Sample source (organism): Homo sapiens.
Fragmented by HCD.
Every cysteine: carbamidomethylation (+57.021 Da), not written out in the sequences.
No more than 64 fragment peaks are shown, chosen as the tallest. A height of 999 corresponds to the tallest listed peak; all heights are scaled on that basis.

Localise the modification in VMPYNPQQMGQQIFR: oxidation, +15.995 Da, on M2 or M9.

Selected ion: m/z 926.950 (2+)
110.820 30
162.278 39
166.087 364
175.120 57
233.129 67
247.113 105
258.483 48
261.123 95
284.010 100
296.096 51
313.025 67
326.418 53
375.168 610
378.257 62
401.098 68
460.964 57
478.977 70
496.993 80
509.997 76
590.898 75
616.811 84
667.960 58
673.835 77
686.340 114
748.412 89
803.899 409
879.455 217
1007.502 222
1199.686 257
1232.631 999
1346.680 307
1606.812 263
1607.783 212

The fragment evidence, y13++ at 803.899, y10 at 1232.631 and y11 at 1346.680, agrees with M2 but not with M9. The position is M2, as in VM[Oxidation]PYNPQQMGQQIFR.

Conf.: high
Fragment annotation: y1 175.120; int. PY-CO 233.129; b2 247.113; int. PY 261.123; int. PYN 375.168; y10++ 616.811; y11++ 673.835; y6 748.412; y13++ 803.899; y7 879.455; y8 1007.502; y10 1232.631; y11 1346.680; y13 1606.812